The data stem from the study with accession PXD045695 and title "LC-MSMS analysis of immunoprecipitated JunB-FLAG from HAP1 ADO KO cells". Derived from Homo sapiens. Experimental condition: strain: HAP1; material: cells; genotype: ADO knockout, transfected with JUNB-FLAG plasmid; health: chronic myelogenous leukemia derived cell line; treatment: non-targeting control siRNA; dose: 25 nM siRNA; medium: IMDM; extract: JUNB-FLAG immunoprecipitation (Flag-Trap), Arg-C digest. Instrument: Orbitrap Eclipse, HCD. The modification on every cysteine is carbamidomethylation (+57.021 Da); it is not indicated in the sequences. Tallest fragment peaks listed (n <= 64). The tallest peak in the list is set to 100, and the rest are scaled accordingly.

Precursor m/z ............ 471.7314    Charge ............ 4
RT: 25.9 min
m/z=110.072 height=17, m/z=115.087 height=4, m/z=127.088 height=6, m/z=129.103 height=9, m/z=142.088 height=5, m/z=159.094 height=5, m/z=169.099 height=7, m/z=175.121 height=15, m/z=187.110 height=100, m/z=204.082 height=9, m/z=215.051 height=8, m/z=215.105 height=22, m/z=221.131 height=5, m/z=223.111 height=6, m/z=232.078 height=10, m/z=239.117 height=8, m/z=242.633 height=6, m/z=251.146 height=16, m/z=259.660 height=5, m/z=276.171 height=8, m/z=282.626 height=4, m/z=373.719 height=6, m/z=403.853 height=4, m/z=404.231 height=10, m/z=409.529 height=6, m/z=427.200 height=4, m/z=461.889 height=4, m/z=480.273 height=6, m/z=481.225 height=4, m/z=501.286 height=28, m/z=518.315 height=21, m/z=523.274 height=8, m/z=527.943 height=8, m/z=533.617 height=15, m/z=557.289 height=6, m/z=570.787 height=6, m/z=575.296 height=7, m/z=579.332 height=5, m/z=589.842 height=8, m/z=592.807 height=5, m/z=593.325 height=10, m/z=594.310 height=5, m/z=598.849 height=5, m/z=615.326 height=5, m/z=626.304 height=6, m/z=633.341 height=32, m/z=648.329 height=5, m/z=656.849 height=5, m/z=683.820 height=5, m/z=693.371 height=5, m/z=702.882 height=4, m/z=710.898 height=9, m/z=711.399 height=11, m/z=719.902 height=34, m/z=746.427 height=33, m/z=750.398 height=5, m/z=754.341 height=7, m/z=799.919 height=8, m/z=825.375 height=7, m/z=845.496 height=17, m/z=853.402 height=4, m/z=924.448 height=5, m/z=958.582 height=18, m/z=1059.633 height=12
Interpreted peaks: 110.072 = Imm-H; 159.094 = Imm-W; 175.121 = y1; 239.117 = b2; 242.633 = y4-NH3 2+; 251.146 = y4 2+; 276.171 = y2; 404.231 = y3; 461.889 = b10 3+; 501.286 = y4; 570.787 = b8 2+; 592.807 = y9 2+; 615.326 = y5; 626.304 = b9-H2O 2+; 648.329 = y10-NH3 2+; 683.820 = b10-NH3 2+
Peptide call: HTFWQFRHENPQTR
Confidence in the match: 99%
PTMs: none; Formula: C85H118N28O22; Share of listed intensity explained: 21%; Bonds covered: 8 of 13; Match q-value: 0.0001; Protein's organism: Homo sapiens